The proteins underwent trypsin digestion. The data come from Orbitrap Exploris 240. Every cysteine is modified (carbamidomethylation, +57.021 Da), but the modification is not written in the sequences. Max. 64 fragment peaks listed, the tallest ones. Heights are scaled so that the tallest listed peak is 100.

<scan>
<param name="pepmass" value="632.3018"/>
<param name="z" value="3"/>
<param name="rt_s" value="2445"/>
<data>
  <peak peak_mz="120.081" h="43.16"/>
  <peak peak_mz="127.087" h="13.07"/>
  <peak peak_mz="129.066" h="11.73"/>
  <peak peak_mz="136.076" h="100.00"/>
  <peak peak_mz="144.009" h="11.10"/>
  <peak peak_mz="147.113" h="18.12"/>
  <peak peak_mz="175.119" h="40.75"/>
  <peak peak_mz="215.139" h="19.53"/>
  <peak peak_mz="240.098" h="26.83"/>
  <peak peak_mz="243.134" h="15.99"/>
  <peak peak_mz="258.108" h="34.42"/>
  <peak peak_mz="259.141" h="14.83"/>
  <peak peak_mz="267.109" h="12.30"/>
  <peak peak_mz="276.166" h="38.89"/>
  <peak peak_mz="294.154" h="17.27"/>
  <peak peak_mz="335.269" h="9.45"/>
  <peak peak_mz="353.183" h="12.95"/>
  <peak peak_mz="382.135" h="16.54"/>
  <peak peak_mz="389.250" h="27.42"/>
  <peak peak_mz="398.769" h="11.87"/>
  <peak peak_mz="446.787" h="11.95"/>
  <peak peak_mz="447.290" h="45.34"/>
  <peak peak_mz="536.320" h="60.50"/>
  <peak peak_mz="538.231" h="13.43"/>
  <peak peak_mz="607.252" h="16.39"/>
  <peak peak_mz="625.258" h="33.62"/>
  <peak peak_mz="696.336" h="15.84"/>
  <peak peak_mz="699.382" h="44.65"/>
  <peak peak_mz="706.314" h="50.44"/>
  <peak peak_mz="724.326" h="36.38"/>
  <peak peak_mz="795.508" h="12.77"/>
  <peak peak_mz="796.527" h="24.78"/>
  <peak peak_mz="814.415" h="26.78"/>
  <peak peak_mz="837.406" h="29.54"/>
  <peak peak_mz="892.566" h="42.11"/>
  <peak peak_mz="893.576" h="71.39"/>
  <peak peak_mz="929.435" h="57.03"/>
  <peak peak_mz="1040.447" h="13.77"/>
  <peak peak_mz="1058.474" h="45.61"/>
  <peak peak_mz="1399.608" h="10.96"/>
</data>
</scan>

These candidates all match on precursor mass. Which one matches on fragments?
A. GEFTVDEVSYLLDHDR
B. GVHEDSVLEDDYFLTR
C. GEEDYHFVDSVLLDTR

Pick B, GVHEDSVLEDDYFLTR. Looking at matched b and y ions, we get 1 for A, 13 for B and 2 for C.

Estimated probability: 99%
Annotated peaks:
175.119,y1
276.166,y2
389.250,y3
536.320,y4
699.382,y5
814.415,y6
929.435,y7
1058.474,y8
294.154,b3
538.231,b5
625.258,b6
724.326,b7
837.406,b8
259.141,y2-NH3
607.252,b6-H2O
706.314,b7-H2O
215.139,int. LT
243.134,int. LE
267.109,int. HE
382.135,int. HED
120.081,imm F
136.076,imm Y